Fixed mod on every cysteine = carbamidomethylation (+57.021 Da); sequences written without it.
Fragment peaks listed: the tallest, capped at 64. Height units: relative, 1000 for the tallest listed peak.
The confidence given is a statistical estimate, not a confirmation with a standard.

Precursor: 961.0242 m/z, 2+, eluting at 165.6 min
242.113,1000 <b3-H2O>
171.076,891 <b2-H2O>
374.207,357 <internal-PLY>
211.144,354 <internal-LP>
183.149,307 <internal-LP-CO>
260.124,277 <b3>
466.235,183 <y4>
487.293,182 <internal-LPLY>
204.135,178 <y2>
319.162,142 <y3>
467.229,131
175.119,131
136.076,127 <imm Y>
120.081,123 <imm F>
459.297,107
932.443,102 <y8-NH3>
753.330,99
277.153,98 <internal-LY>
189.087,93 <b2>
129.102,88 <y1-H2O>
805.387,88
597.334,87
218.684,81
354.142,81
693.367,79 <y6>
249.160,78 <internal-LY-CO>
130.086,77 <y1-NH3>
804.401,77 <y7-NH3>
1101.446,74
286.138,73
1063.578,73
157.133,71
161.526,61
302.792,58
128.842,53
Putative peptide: STALPLYLLQQNIFDGK (confidence 0.90)
Modified residues: none
Elemental formula: C89H141N21O26
Bonds covered: 6 of 16
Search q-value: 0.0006
From protein: ATP-dependent RNA helicase (hrpB, B4EUD9)
Residues: 34-50
Taxon: Proteus mirabilis

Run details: The study covers Candida albicans and Proteus mirabilis HI4320. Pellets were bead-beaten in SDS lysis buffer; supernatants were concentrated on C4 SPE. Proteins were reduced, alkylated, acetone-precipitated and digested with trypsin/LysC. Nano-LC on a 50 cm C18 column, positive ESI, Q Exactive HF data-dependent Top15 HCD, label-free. Recorded for this sample: strain: HI4320; medium: KBM cell culture medium; treatment: none (unconditioned medium); time: 5 h. The proteins had been digested by trypsin. Instrument for these spectra: Q Exactive HF.